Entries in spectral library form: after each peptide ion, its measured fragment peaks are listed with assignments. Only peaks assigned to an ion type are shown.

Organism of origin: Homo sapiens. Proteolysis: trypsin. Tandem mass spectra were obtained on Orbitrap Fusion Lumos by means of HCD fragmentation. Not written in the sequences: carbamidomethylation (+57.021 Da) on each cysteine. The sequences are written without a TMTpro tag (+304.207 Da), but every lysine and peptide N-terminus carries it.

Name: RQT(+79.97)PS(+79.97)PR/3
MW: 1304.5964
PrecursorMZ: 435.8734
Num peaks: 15
112.087 16 R-17 immonium
157.108 11 y1-18
158.092 19 y1-17
175.119 100 y1
231.161 28 b1^2
254.161 8 y2-18
255.145 17 y2-17
272.172 91 y2
295.191 8 b2^2
305.215 22 cleaved tag
336.709 72 b3-98^2
385.236 9 b4-98^2
438.246 56 y4-98
461.316 7 b1
572.349 5 b2-17
Reliability: firm, 99%

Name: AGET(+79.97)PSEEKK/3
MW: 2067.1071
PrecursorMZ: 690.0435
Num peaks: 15
305.215 74 cleaved tag
348.257 14 a1
376.252 38 b1
433.273 12 b2
442.315 12 y2^2
451.320 48 y1
506.836 7 y3^2
534.321 13 a3
562.316 27 b3
562.353 9 y4-18^2
645.353 100 b4-98
657.384 35 precursor-98^3
663.396 61 y6^2
704.919 13 y7-98^2
1325.789 13 y6
Reliability: firm, 98%

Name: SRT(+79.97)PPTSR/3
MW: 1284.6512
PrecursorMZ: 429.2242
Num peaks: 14
112.087 20 R-17 immonium
158.092 33 y1-17
175.119 100 y1
245.124 12 y2-17
262.151 10 y2
274.677 46 b2^2
305.214 41 cleaved tag
316.196 53 b3-98^2
392.246 14 b1
443.224 13 y4-17
460.251 39 y4
531.320 8 b2-17
539.294 8 y5-18
557.304 71 y5
Reliability: firm, 99%